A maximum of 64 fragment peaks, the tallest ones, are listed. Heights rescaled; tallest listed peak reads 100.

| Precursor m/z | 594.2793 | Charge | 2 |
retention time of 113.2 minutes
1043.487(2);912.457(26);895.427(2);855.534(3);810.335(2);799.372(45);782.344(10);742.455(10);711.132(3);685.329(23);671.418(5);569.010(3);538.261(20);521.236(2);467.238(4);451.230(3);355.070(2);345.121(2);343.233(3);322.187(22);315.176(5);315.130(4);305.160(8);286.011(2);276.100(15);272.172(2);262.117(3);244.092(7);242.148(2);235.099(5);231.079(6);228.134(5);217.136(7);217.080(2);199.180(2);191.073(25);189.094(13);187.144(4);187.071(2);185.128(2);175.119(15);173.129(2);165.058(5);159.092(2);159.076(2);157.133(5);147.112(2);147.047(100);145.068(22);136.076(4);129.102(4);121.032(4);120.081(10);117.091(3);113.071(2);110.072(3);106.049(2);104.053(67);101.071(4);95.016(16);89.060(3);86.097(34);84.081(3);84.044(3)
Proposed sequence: SGMLNFSEFR [confident]
Modifications: none; Error: -0.0 ppm; Bonds covered: 8 of 9; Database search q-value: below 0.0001; Residues whose order the peaks leave open: S1-G2
Ion assignments: y1 at 175.119, y2 at 322.187, y3 at 451.230, y4 at 538.261, y5 at 685.329, y6 at 799.372, y7 at 912.457, y8 at 1043.487, b3 at 276.100, y2-NH3 at 305.160, y4-NH3 at 521.236, y6-NH3 at 782.344, y7-NH3 at 895.427, internal SE at 217.080, internal LN at 228.134, internal NF at 262.117, imm(E-H2O) at 84.044, imm(L/I) at 86.097, imm(M) at 104.053, imm(F) at 120.081

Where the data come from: The biological source of the sample is Schistosoma mansoni. Conditions of this sample: material: male posterior third (back end); time: adult, 45 days after mouse infection; sex: male. Proteins were proteolysed with trypsin.